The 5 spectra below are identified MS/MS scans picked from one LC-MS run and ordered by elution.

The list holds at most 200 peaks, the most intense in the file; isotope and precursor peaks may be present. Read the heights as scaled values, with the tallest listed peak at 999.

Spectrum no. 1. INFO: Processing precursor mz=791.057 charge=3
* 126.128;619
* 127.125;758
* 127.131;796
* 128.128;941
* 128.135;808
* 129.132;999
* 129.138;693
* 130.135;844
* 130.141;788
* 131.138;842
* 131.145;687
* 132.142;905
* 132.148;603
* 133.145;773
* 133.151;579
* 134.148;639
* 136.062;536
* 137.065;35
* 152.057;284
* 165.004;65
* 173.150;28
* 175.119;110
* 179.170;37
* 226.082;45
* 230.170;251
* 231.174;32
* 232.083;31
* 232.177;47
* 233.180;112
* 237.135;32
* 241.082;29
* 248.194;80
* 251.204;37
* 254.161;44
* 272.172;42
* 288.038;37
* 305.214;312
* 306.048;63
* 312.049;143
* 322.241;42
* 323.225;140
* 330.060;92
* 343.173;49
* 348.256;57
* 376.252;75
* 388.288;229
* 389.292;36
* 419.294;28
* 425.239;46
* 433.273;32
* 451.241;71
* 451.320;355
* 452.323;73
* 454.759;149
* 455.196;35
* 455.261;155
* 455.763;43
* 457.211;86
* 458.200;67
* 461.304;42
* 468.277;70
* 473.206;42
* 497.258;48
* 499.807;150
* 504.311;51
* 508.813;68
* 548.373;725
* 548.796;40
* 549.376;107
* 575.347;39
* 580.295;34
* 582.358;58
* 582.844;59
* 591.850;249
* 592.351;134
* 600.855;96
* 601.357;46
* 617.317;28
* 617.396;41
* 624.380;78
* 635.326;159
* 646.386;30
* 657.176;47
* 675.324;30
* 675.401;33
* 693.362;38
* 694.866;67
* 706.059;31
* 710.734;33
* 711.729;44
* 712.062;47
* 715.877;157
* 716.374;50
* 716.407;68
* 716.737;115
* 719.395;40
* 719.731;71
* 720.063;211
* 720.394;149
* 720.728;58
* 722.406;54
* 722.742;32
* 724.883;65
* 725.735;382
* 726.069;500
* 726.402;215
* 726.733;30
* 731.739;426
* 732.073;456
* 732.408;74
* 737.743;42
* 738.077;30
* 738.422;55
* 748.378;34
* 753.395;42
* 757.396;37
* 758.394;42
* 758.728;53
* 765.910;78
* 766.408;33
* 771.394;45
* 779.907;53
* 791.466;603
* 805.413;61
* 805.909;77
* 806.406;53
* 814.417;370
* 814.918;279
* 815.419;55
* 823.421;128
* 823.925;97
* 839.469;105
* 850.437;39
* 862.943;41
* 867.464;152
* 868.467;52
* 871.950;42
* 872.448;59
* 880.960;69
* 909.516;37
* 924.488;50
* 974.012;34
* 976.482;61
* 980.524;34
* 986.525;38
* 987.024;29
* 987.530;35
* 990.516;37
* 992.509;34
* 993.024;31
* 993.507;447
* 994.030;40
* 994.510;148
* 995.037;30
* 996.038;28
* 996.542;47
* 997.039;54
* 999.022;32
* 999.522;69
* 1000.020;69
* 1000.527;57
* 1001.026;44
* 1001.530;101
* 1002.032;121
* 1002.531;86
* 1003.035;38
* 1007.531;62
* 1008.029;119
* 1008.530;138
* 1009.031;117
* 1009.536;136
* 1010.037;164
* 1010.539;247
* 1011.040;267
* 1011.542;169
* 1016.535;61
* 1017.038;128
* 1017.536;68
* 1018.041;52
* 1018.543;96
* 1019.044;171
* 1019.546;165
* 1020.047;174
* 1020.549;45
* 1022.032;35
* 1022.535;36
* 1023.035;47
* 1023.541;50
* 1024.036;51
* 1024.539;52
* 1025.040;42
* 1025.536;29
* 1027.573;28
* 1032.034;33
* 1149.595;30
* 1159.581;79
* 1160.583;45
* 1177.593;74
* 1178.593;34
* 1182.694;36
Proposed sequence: (tmtpro)-YRNEGS(ph)PSPRQS(ph)PK(tmtpro)
Posterior probability: 98%
Also possible: -
Bonds covered: 9 of 13
Assigned peaks:
ion	m/z
y1	451.320
y2	548.373
y5	999.522
y6++	548.796
b1	468.277
b2	624.380
b3	738.422
b4	867.464
b5	924.488
y3-H3PO4	617.396
y6-H3PO4++	499.807
y8-H3PO4	1182.694
y8-H3PO4++	591.850
b4-NH3	850.437
b6-H3PO4	993.507
b6-H3PO4++	497.258
b8-H3PO4	1177.593
b10-H3PO4++	715.877
b11-H3PO4++	779.907
a4	839.469
prec-H3PO4+++	758.394
whole tag	305.214
reporter ion	126.128
reporter ion	127.125
reporter ion	127.131
reporter ion	128.128
reporter ion	128.135
reporter ion	129.132
reporter ion	129.138
reporter ion	130.135
reporter ion	130.141
reporter ion	131.138
reporter ion	131.145
reporter ion	132.142
reporter ion	132.148
reporter ion	133.145
reporter ion	133.151
reporter ion	134.148
y1 isotope	452.323
y2 isotope	549.376
y8-H3PO4++ isotope	592.351
b10-H3PO4++ isotope	716.374
prec-H3PO4+++ isotope	758.728
b4 isotope	868.467
b6-H3PO4 isotope	994.510
y5 isotope	1000.527
b8-H3PO4 isotope	1178.593

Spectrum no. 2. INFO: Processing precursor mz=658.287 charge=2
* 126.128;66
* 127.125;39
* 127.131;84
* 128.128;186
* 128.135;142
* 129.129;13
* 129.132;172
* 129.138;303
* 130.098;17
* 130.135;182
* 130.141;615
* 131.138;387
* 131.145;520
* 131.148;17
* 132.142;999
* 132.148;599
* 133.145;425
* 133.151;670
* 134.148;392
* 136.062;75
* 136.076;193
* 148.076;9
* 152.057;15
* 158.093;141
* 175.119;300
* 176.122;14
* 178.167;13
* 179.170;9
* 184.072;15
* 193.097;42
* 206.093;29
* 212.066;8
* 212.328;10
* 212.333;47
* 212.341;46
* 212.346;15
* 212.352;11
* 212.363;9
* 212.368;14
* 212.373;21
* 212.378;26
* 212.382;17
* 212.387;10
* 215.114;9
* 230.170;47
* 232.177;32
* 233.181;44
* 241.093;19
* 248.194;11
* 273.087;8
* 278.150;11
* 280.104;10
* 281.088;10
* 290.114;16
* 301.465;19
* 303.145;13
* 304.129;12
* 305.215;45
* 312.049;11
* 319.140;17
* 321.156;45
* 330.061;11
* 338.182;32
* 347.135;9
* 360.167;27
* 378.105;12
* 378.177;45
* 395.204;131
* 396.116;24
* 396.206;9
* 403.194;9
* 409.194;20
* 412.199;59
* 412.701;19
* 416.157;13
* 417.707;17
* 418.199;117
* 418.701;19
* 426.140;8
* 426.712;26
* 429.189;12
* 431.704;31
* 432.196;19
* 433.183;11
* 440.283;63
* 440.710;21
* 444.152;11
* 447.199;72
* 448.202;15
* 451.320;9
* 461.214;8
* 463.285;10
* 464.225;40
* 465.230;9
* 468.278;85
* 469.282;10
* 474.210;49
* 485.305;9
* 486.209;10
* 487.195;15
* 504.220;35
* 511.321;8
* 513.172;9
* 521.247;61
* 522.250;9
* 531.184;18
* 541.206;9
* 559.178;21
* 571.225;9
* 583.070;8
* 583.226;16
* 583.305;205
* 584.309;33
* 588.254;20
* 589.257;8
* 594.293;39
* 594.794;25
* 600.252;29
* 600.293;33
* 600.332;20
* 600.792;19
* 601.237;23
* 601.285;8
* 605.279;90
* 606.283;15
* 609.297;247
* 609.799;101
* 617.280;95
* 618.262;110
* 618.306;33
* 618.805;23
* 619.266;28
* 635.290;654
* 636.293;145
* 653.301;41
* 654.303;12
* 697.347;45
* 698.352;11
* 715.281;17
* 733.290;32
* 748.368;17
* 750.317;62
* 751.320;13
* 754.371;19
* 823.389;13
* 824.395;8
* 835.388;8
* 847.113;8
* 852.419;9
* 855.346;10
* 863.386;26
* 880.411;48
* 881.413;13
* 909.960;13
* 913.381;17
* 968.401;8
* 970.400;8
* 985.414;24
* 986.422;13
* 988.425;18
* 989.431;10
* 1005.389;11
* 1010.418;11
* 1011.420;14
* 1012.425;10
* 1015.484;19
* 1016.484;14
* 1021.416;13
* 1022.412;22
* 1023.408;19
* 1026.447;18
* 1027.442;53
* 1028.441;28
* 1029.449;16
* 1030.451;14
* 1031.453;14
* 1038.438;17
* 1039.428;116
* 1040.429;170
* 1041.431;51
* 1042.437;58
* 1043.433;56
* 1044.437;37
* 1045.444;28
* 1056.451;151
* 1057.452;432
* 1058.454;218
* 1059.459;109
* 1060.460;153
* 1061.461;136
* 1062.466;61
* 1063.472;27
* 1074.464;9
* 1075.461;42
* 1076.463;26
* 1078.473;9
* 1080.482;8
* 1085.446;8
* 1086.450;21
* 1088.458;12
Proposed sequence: (tmtpro)-YDNGS(ph)GYR
Posterior probability: 99%
Also possible: -
Bonds covered: 7 of 7
Assigned peaks:
ion	m/z
y1	175.119
y2	338.182
y3	395.204
b1	468.278
b2	583.305
b3	697.347
b4	754.371
y1-NH3	158.093
y2-NH3	321.156
y3-NH3	378.177
y4-H3PO4	464.225
y5-H3PO4	521.247
y6-H3PO4	635.290
y7-H3PO4	750.317
b5-H3PO4	823.389
b6-H3PO4	880.411
a1	440.283
prec-H3PO4++	609.297
imm Y	136.076
whole tag	305.215
reporter ion	126.128
reporter ion	127.125
reporter ion	127.131
reporter ion	128.128
reporter ion	128.135
reporter ion	129.129
reporter ion	129.132
reporter ion	129.138
reporter ion	130.135
reporter ion	130.141
reporter ion	131.138
reporter ion	131.145
reporter ion	131.148
reporter ion	132.142
reporter ion	132.148
reporter ion	133.145
reporter ion	133.151
reporter ion	134.148
y1 isotope	176.122
y3 isotope	396.206
y4-H3PO4 isotope	465.230
b1 isotope	469.282
y5-H3PO4 isotope	522.250
b2 isotope	584.309
prec-H3PO4++ isotope	609.799
y6-H3PO4 isotope	636.293
b3 isotope	698.352
y7-H3PO4 isotope	751.320
b5-H3PO4 isotope	824.395
b6-H3PO4 isotope	881.413

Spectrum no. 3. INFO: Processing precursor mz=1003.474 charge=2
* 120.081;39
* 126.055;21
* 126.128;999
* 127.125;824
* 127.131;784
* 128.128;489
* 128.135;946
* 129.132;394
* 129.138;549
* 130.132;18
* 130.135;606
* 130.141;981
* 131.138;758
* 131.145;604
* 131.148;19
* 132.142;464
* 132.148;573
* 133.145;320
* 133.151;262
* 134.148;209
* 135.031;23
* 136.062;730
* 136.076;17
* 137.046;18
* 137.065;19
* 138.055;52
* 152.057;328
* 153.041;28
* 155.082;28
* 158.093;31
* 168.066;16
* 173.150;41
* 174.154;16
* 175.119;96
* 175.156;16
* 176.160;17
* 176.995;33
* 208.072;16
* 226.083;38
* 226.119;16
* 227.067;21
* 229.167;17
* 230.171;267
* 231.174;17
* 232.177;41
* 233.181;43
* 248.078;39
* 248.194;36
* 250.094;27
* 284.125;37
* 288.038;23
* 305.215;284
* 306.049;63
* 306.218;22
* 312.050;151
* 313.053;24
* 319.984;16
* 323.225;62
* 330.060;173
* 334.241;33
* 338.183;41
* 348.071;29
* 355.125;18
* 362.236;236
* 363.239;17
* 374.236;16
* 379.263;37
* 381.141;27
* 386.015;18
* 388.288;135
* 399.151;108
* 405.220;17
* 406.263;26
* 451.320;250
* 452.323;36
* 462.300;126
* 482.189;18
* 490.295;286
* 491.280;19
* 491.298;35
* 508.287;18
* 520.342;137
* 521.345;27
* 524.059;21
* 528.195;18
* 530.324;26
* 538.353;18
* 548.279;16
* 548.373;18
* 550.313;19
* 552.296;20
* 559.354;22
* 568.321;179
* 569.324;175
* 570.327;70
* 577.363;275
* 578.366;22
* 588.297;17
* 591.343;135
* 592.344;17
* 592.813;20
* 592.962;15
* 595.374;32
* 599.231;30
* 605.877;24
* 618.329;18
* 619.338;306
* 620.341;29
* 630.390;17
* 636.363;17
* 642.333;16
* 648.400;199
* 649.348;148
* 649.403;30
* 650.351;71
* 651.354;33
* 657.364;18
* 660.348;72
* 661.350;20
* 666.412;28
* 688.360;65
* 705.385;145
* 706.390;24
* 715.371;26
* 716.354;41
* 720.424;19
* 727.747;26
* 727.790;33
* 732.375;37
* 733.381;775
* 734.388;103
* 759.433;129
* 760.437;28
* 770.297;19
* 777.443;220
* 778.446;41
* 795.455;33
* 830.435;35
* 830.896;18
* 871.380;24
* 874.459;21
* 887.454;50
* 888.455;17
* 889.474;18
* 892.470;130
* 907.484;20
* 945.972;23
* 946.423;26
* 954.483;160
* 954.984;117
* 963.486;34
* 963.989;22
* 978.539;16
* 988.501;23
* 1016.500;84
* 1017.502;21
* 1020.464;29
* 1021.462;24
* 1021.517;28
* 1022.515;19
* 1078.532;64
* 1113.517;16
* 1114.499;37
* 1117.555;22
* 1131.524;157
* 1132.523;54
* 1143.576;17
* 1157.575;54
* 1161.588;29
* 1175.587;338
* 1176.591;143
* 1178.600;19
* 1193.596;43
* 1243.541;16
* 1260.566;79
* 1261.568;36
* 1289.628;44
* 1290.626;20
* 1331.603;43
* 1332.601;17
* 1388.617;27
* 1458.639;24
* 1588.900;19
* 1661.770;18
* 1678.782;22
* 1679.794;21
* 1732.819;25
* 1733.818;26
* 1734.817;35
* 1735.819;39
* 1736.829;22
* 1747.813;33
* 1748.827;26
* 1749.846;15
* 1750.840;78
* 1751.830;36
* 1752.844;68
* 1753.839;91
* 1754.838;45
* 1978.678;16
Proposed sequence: (tmtpro)-GQENPGEDEAGS(ph)K(tmtpro)
Posterior probability: 99%
Also possible: -
Bonds covered: 12 of 12
Assigned peaks:
ion	m/z
y1	451.320
b1	362.236
b2	490.295
b3	619.338
b4	733.381
b5	830.435
b6	887.454
b7	1016.500
b8	1131.524
b9	1260.566
b10	1331.603
b11	1388.617
y2-H3PO4	520.342
y3-H3PO4	577.363
y4-H3PO4	648.400
y5-H3PO4	777.443
y6-H3PO4	892.470
y7-H3PO4	1021.517
y8-H3PO4	1078.532
y9-H3PO4	1175.587
y9-H3PO4++	588.297
y10-H3PO4	1289.628
b4-H2O	715.371
b4-NH3	716.354
b8-H2O	1113.517
b8-NH3	1114.499
b9-NH3	1243.541
a1	334.241
a2	462.300
a3	591.343
a4	705.385
a7	988.501
prec-H3PO4++	954.483
internal PG	155.082
internal PGE	284.125
internal PGED	399.151
internal PGEDE	528.195
internal PGEDEA	599.231
whole tag	305.215
reporter ion	126.128
reporter ion	127.125
reporter ion	127.131
reporter ion	128.128
reporter ion	128.135
reporter ion	129.132
reporter ion	129.138
reporter ion	130.132
reporter ion	130.135
reporter ion	130.141
reporter ion	131.138
reporter ion	131.145
reporter ion	131.148
reporter ion	132.142
reporter ion	132.148
reporter ion	133.145
reporter ion	133.151
reporter ion	134.148
whole tag isotope	306.218
b1 isotope	363.239
y1 isotope	452.323
b2 isotope	491.298
y2-H3PO4 isotope	521.345
y3-H3PO4 isotope	578.366
a3 isotope	592.344
b3 isotope	620.341
y4-H3PO4 isotope	649.403
a4 isotope	706.390
b4 isotope	734.388
y5-H3PO4 isotope	778.446
b6 isotope	888.455
prec-H3PO4++ isotope	954.984
b7 isotope	1017.502
y7-H3PO4 isotope	1022.515
b8 isotope	1132.523
y9-H3PO4 isotope	1176.591
b9 isotope	1261.568
y10-H3PO4 isotope	1290.626
b10 isotope	1332.601

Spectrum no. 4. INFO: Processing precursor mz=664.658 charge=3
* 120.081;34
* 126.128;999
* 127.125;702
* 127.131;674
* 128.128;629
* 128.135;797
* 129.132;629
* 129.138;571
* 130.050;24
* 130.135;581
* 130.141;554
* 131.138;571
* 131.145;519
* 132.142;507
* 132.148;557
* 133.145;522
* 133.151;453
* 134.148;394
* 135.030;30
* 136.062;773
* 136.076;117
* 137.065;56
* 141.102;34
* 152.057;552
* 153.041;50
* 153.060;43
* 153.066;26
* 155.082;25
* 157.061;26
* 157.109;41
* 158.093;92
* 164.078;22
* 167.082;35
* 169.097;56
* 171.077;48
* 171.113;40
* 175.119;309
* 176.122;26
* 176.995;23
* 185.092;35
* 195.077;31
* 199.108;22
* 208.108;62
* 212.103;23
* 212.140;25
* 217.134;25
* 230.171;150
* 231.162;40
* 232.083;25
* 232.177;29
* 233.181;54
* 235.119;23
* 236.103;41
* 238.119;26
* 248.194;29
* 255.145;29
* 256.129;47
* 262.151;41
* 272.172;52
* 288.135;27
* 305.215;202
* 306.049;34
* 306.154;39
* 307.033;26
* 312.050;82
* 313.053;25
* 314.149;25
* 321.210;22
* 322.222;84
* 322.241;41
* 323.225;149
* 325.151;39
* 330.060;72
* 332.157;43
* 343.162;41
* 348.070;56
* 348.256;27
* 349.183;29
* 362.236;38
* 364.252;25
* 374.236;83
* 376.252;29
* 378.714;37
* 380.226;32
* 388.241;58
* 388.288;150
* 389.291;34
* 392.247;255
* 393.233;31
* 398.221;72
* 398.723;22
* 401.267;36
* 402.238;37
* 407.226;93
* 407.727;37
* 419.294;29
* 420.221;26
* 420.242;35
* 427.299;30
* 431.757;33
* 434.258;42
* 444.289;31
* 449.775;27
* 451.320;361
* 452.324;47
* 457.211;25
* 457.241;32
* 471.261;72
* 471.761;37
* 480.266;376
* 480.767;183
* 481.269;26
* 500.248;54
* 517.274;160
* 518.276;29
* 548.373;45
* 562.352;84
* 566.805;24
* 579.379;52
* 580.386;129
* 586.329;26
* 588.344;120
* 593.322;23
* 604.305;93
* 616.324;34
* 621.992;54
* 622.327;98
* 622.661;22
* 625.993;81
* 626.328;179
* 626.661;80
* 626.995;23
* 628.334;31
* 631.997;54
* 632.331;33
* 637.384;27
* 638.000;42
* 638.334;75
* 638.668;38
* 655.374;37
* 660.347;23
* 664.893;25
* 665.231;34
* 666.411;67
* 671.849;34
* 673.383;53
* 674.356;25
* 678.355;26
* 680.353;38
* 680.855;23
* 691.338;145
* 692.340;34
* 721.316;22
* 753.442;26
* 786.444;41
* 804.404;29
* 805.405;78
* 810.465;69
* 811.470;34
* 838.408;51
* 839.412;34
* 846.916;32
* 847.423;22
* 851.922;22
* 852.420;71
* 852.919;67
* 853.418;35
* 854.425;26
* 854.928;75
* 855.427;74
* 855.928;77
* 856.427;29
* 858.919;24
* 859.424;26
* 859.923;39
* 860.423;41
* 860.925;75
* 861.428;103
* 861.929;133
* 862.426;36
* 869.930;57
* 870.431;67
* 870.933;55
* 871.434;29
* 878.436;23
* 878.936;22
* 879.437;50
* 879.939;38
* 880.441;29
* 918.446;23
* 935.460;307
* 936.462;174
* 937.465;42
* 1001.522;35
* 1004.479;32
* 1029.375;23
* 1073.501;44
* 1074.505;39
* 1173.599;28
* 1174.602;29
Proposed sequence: (tmtpro)-RSGPTSS(ph)PFSSPASSR
Posterior probability: 90%
Also possible: (tmtpro)-RSGPTS(ph)SPFSSPASSR, probability 10%
Positional isomers that this scan does not fully resolve.
Bonds covered: 11 of 15
Assigned peaks (top candidate):
ion	m/z
y1	175.119
y2	262.151
y3	349.183
y4	420.221
y5	517.274
y6	604.305
y7	691.338
y8	838.408
y9	935.460
b1++	231.162
b5++	402.238
y1-H2O	157.109
y1-NH3	158.093
y3-NH3	332.157
y5-NH3	500.248
y10-H3PO4	1004.479
b3-NH3	588.344
b5-NH3	786.444
b5-H2O++	393.233
b7-H3PO4++	480.266
prec-H3PO4+++	631.997
internal GPT-H2O	238.119
internal GPT	256.129
internal SGPT	343.162
imm F	120.081
whole tag	305.215
reporter ion	126.128
reporter ion	127.125
reporter ion	127.131
reporter ion	128.128
reporter ion	128.135
reporter ion	129.132
reporter ion	129.138
reporter ion	130.135
reporter ion	130.141
reporter ion	131.138
reporter ion	131.145
reporter ion	132.142
reporter ion	132.148
reporter ion	133.145
reporter ion	133.151
reporter ion	134.148
y1 isotope	176.122
b7-H3PO4++ isotope	480.767
b7-H3PO4++ 2nd isotope	481.269
y5 isotope	518.276
prec-H3PO4+++ isotope	632.331
y7 isotope	692.340
y8 isotope	839.412
y9 isotope	936.462
y9 2nd isotope	937.465

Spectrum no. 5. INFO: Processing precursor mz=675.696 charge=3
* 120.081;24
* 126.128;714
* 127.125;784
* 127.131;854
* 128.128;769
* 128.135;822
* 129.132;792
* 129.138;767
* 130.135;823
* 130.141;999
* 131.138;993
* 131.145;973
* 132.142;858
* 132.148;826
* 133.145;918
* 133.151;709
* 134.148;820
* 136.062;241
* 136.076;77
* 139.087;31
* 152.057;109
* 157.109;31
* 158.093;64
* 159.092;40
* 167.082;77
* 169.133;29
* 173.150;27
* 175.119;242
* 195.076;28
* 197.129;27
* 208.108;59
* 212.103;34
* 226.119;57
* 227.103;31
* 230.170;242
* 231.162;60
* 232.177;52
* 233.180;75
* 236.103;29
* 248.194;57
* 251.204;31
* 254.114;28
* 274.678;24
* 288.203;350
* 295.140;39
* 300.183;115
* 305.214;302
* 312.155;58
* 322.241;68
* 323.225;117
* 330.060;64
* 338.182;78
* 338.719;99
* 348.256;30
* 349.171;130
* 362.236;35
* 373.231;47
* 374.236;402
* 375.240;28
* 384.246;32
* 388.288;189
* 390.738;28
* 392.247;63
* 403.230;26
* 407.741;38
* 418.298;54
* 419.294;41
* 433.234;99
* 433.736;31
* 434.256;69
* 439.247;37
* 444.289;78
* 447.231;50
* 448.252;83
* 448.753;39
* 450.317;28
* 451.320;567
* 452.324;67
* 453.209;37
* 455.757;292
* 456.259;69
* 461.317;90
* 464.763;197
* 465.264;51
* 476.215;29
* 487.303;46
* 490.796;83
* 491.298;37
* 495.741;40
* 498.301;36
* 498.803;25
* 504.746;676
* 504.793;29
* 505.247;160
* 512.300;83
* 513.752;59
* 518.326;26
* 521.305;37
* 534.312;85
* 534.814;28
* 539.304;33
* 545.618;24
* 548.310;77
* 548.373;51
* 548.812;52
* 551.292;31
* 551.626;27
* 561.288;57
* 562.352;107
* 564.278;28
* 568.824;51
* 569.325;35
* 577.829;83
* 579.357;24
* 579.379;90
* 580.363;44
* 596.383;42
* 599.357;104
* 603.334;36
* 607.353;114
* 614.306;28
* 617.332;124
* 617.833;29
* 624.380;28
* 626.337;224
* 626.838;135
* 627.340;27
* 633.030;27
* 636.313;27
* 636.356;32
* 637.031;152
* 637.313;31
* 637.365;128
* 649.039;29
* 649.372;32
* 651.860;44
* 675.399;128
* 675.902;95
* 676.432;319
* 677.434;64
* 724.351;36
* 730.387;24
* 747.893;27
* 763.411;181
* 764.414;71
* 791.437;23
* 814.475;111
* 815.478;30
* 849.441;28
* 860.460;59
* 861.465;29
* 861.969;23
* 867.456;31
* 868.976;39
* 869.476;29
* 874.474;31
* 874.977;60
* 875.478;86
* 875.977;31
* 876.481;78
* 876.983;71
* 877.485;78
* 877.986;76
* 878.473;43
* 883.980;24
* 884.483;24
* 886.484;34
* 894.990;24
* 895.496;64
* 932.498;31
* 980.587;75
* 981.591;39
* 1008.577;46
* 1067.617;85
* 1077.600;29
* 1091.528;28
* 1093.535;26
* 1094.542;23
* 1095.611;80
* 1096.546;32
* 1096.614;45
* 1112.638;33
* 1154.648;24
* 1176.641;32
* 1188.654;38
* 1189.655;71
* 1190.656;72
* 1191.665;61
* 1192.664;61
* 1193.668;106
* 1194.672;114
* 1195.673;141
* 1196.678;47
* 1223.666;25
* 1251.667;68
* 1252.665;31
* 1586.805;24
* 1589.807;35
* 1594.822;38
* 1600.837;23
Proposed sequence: (tmtpro)-RYPSSISSS(ph)PQK(tmtpro)
Posterior probability: 95%
Also possible: -
Bonds covered: 8 of 11
Assigned peaks:
ion	m/z
y1	451.320
y2	579.379
y3++	338.719
b1	461.317
b1++	231.162
b2	624.380
b5	895.496
b5++	448.252
b6	1008.577
b6++	504.793
b7	1095.611
b7++	548.310
y2-NH3	562.352
y4-H3PO4++	373.231
b2-NH3	607.353
b4-NH3	791.437
b5-NH3	878.473
b5-H2O++	439.247
b7-H2O	1077.600
b7-H2O++	539.304
b9-H3PO4	1251.667
b9-H3PO4++	626.337
a2	596.383
a6	980.587
a7	1067.617
imm Y	136.076
whole tag	305.214
reporter ion	126.128
reporter ion	127.125
reporter ion	127.131
reporter ion	128.128
reporter ion	128.135
reporter ion	129.132
reporter ion	129.138
reporter ion	130.135
reporter ion	130.141
reporter ion	131.138
reporter ion	131.145
reporter ion	132.142
reporter ion	132.148
reporter ion	133.145
reporter ion	133.151
reporter ion	134.148
b5++ isotope	448.753
y1 isotope	452.324
b7++ isotope	548.812
b9-H3PO4++ isotope	626.838
b9-H3PO4++ 2nd isotope	627.340
a6 isotope	981.591
b7 isotope	1096.614
b9-H3PO4 isotope	1252.665

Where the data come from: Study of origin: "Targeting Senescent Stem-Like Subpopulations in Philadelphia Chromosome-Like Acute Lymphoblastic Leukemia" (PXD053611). Sample source (organism): Mus musculus. The study looks for mechanisms of therapeutic escape in CRLF2-rearranged Ph-like acute lymphoblastic leukemia patient-derived xenografts treated in vivo with the JAK inhibitor ruxolitinib. Leukemia cells harvested at five treatment timepoints from two xenograft models were combined in one TMT16 phosphoproteomics pool. The pool was fractionated, and each run is one fraction. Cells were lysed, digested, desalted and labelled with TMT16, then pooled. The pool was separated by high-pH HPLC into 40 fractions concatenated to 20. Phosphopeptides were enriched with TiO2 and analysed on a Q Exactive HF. The sample was digested using trypsin. Mass spectrometer Q Exactive HF, fragmentation HCD.